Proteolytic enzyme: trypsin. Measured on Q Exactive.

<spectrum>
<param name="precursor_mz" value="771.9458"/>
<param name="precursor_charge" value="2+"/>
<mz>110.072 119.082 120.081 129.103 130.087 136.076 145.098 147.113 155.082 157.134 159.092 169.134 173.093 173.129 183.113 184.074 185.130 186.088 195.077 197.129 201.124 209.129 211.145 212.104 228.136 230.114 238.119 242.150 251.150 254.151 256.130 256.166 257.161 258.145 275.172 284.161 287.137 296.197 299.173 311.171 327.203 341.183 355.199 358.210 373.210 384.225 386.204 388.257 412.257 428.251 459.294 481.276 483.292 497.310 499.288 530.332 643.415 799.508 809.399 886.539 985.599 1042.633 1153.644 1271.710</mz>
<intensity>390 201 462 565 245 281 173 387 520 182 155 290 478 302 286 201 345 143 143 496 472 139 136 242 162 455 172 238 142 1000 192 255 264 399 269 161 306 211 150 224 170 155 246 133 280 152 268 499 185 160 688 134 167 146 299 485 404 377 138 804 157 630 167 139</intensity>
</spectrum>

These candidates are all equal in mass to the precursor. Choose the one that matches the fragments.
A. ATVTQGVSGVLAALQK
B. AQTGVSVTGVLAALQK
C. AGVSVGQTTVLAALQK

(A)
Per candidate, the matched b and y ions number 12 for A, 7 for B and 7 for C.

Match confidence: 99%
What each peak is:
147.113 y1
275.172 y2
388.257 y3
459.294 y4
530.332 y5
643.415 y6
799.508 y8
886.539 y9
985.599 y10
1042.633 y11
173.093 b2
373.210 b4
129.103 y1-H2O
130.087 y1-NH3
257.161 y2-H2O
258.145 y2-NH3
155.082 b2-H2O
254.151 b3-H2O
355.199 b4-H2O
145.098 a2
157.134 internal LA-CO
173.129 internal TV-CO
183.113 internal TV-H2O
185.130 internal LA
186.088 internal QG
201.124 internal TV
212.104 internal TQ-H2O
230.114 internal TQ
242.150 internal LQ
256.166 internal LAA
287.137 internal TQG
384.225 internal AALQ
386.204 internal VTQG